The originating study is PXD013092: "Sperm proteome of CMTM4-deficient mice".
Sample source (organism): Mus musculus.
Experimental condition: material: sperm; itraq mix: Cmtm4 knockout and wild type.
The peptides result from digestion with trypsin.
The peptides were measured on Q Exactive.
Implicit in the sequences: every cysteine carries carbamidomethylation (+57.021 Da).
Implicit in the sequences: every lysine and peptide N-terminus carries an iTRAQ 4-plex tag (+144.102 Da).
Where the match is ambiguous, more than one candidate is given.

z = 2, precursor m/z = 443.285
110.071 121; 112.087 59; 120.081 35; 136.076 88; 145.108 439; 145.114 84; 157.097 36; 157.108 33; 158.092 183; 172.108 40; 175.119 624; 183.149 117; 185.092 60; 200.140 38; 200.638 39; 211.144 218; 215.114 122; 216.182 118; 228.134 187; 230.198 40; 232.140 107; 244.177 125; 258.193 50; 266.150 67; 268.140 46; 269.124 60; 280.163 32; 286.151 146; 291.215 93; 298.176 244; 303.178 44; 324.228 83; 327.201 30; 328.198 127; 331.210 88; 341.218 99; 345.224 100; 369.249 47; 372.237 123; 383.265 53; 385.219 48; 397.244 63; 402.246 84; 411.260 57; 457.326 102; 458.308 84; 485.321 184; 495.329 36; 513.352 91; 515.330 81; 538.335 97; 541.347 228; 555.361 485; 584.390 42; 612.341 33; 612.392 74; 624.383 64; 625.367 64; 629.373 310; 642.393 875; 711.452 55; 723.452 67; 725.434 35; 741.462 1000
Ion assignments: 175.119 [y1 +R], 232.140 [y2 +G], 345.224 [y3 +I], 458.308 [y4 +L], 555.361 [y5 +P], 642.393 [y6 +S], 244.177 [b1 +V], 331.210 [b2 +S], 541.347 [b4 +PL], 711.452 [b6 +IG], 157.108 [y1-H2O], 158.092 [y1-NH3], 215.114 [y2-NH3], 328.198 [y3-NH3], 538.335 [y5-NH3], 624.383 [y6-H2O], 625.367 [y6-NH3], 216.182 [a1], 513.352 [a4], 157.097 [int SP-CO], 183.149 [int PL-CO], 185.092 [int SP], 211.144 [int PL], 280.163 [int SPL-H2O], 298.176 [int SPL], 324.228 [int PLI], 411.260 [int SPLI], 112.087 [Imm-R-NH3], 145.108 [cleaved tag]
Sequence: VSPLIGR 0.99
Molecular formula: C37[13C]3H72N11[15N]O10
Theoretical neutral mass: 884.5565 Da
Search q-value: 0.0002
From protein: Sideroflexin-1 (Sfxn1, Q99JR1)
Location: 172-178
Protein's organism: Mus musculus
Measured neutral mass: 884.555 Da
Residues whose order the peaks leave open: none